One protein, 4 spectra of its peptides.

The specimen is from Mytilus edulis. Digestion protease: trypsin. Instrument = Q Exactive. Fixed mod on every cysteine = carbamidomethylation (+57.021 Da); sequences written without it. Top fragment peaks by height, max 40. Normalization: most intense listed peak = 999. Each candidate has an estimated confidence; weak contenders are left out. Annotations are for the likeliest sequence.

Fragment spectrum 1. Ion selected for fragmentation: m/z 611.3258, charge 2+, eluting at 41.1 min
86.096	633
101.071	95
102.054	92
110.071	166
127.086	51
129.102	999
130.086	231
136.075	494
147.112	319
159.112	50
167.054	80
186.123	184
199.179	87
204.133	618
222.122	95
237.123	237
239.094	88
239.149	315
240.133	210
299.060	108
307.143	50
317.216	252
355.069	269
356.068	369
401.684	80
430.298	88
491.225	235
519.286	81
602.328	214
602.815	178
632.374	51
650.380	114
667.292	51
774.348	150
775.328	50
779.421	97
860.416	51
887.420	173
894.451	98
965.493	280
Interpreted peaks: y1-H2O at 129.102, imm(L/I) at 86.096, y2 at 204.133, imm(Y) at 136.075, y1 at 147.112, b2-H2O at 239.149, y9 at 965.493, y3 at 317.216, y1-NH3 at 130.086, parent-H2O++ at 602.328, b2-NH3 at 240.133, y2-H2O at 186.123, parent-NH3++ at 602.815, b8-H2O at 887.420, b7-H2O at 774.348, y6 at 650.380, y8 at 894.451, y7 at 779.421, a1 at 101.071, imm(E) at 102.054, y4 at 430.298, b7-NH3 at 775.328
Call: QKADEGYLIGK, probability 0.99

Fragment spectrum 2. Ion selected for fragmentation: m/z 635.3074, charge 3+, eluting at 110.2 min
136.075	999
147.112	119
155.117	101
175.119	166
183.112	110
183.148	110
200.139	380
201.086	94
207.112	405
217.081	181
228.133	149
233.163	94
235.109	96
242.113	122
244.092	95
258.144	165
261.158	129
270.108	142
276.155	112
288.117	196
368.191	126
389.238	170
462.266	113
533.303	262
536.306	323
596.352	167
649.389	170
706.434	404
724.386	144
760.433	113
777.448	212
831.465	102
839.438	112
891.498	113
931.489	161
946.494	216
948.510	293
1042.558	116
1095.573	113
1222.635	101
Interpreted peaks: imm(Y) at 136.075, a2 at 207.112, y4 at 536.306, y9 at 948.510, y7 at 777.448, internal SEA at 288.117, internal SE at 217.081, y5 at 649.389, y3 at 389.238, y2-H2O at 258.144, y9-NH3 at 931.489, internal SEA-H2O at 270.108, internal LF at 261.158, y1 at 147.112, y10 at 1095.573, y8 at 891.498, y2 at 276.155, b2 at 235.109, internal EA at 201.086, internal LF-CO at 233.163
Call: AYSEAESAFGNGALFLEK, probability 0.99

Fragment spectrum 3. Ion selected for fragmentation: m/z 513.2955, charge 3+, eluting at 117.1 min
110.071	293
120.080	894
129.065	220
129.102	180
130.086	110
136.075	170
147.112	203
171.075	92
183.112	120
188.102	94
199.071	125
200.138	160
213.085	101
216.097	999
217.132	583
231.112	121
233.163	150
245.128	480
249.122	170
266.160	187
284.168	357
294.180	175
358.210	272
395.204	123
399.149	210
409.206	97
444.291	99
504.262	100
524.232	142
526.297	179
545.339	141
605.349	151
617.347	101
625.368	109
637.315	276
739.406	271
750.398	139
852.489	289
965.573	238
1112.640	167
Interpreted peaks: b2 at 216.097, imm(F) at 120.080, internal PF-CO at 217.132, internal PF at 245.128, y2 at 284.168, imm(H) at 110.071, y7 at 852.489, internal IPF at 358.210, y6 at 739.406, y8 at 965.573, y1 at 147.112, y2-H2O at 266.160, y1-H2O at 129.102, y4 at 526.297, y9 at 1112.640, y10++ at 605.349, b2-NH3 at 199.071, y3-H2O at 395.204, y1-NH3 at 130.086, y5 at 625.368, b4-NH3 at 409.206, a2 at 188.102
Call: TNIPFLLNVLEHK, probability 0.99

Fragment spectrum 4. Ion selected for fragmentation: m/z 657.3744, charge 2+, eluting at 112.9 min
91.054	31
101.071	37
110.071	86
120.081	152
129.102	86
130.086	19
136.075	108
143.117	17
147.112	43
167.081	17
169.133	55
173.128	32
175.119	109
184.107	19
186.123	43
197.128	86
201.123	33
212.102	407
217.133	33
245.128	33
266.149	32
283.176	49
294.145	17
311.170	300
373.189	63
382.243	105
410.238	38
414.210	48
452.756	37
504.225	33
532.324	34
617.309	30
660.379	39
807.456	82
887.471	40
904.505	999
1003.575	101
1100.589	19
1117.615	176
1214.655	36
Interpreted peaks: y7 at 904.505, internal PN at 212.102, b3 at 311.170, y9 at 1117.615, imm(F) at 120.081, y1 at 175.119, a4 at 382.243, y8 at 1003.575, b2 at 197.128, y6 at 807.456, internal PFQ at 373.189, a2 at 169.133, a3 at 283.176, y7-NH3 at 887.471, y5 at 660.379, b4 at 410.238, imm(Q) at 101.071, y7++ at 452.756, y10 at 1214.655, y4 at 532.324, internal PF at 245.128, internal PFQM at 504.225, internal PF-CO at 217.133, internal PFQML at 617.309, internal PN-CO at 184.107, y9-NH3 at 1100.589, b3-NH3 at 294.145
Call: VPNVPFQMLLR, probability 0.99

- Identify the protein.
  pyruvate carboxylase (MEDL_25754, A0A8S3RTJ0).

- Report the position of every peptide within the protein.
  QKADEGYLIGK (93-103), AYSEAESAFGNGALFLEK (235-252), TNIPFLLNVLEHK (472-484), VPNVPFQMLLR (679-689).

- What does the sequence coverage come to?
  The covered part amounts to 53 of 1237 residues (4%).